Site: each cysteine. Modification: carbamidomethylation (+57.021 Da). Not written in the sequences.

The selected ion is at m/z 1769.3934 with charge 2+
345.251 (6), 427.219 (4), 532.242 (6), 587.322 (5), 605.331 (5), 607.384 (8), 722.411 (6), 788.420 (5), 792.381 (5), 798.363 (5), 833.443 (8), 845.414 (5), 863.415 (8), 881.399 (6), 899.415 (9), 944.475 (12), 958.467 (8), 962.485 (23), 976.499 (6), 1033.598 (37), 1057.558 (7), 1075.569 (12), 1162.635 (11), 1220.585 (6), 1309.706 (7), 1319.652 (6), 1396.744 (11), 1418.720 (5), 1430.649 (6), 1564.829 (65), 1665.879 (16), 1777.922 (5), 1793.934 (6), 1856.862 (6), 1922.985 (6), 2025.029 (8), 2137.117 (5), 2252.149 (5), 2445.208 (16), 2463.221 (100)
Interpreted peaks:
345.251	y3
607.384	y5
722.411	y6
1033.598	y9
1162.635	y10
1309.706	y11
1396.744	y12
1564.829	y14
1665.879	y15
1793.934	y16
1922.985	y17
2137.117	y19
2252.149	y20
2463.221	y22
605.331	b6
833.443	b8
962.485	b9
1075.569	b10
2445.208	y22-H2O
587.322	b6-H2O
944.475	b9-H2O
1057.558	b10-H2O
427.219	int PTLD
532.242	int PASFE
Interpretation: LAVGYTLDEIPNDITEQTPASFEPTLDYVVVK
Reliability: 0.99
Chemical formula: C161H249N35O54 | Mass error: -2.6 ppm | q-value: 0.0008 | Organism: Streptomyces rimosus | Observed mass: 3536.772 Da

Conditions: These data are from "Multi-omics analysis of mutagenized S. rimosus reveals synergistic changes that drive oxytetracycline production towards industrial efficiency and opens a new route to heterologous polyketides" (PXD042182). Taxon: Streptomyces rimosus subsp. rimosus. The sample: material: cells. Proteolysis was carried out with trypsin. Instrument: Q Exactive HF. Where isotope peaks gave a fragment's charge, it was converted to its singly charged m/z.